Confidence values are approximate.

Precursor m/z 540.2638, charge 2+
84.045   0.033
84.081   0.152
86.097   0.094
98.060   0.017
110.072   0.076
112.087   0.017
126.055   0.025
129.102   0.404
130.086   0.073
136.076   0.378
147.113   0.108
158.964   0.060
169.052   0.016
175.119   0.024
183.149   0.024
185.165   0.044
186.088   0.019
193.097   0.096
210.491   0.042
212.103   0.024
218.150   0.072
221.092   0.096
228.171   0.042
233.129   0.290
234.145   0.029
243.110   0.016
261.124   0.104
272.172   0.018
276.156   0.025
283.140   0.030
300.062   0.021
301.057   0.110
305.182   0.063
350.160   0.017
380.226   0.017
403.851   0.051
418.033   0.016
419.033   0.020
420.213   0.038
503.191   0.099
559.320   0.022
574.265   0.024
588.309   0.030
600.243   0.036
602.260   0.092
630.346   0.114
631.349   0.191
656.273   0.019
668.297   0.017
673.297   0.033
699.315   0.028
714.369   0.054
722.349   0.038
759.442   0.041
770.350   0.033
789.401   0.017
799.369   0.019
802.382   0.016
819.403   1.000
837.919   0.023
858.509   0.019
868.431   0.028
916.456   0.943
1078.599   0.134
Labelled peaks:
147.113  y(1)
218.150  y(2)
559.320  y(5)
722.349  y(6)
819.403  y(7)
916.456  y(8)
261.124  b(2)
129.102  y(1)-H2O
130.086  y(1)-NH3
802.382  y(7)-NH3
243.110  b(2)-H2O
503.191  b(4)-H2O
233.129  a(2)
600.243  int PPM[Dioxidation]NQ
602.260  int PM[Dioxidation]NQV
673.297  int PM[Dioxidation]NQVA
699.315  int PPM[Dioxidation]NQV
84.045  imm Q-NH3
84.081  imm K-NH3
136.076  imm Y
Interpretation: YPPM[Dioxidation]NQVAK (prob. 0.90)
Mods: dioxidation on M4 | Mass error: +1.2 ppm | Backbone bonds with an ion: 6 of 8 | From protein: Blue (Type 1) copper domain protein (NCAV_1584, A0A2K5AT05) | Species: Candidatus Nitrosocaldus | Residues whose order the peaks leave open: N5-V7

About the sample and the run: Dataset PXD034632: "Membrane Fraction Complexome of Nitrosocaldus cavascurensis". This one is from Candidatus Nitrosocaldus cavascurensis. Recorded for this sample: material: cell membrane fraction; medium: freshwater medium with 1 mM ammonium chloride and 1 mM pyruvate; setting: bioreactor batch culture at 68 °C, pH 7.0; extract: n-dodecyl-beta-D-maltoside solubilized membrane proteins, blue-native PAGE gel bands. The enzyme used for digestion was trypsin. Which instrument? Q Exactive HF. Processing: isotope clusters collapsed and converted to charge 1; other peaks left as measured.